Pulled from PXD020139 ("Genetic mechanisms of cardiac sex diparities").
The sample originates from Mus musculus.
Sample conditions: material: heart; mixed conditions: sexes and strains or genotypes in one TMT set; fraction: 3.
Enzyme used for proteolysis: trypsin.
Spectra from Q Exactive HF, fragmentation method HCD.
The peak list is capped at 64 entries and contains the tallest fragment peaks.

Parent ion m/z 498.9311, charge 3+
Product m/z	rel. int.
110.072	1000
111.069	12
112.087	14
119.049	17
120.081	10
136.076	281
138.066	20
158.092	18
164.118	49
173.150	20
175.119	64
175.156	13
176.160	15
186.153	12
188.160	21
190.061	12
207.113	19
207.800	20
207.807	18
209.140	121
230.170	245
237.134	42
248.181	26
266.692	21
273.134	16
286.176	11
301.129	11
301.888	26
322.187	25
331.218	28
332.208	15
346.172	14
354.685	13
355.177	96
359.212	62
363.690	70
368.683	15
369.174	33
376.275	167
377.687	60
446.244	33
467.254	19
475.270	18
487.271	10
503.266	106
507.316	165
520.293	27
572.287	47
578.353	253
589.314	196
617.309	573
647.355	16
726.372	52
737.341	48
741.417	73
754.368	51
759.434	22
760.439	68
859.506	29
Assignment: [TMT6plex]-ESGNHYAMK[TMT6plex] - confident, 99%
Calculated mass: 1493.7702 Da
Mass error: +0.8 ppm
Matched intensity: 77%
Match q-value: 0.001
Source protein: cAMP-dependent protein kinase catalytic subunit alpha (Prkaca, P05132)
Organism: Mus musculus
Order not fixed by the main ion series: none
Assigned peaks:
110.07  immonium H
617.31  b4+
136.08  immonium Y
578.35  y3+
230.17  cleaved tag
589.31  a4+
376.28  y1+
507.32  y2+
503.27  b3+
741.42  y4+
359.21  b1+
377.69  b5++
726.37  a5+
754.37  b5+
737.34  b5-NH3+
446.24  b2+
369.17  b5-NH3++
331.22  a1+
475.27  a3+
273.13  internal HY-CO
368.68  b5-H2O++
301.13  internal HY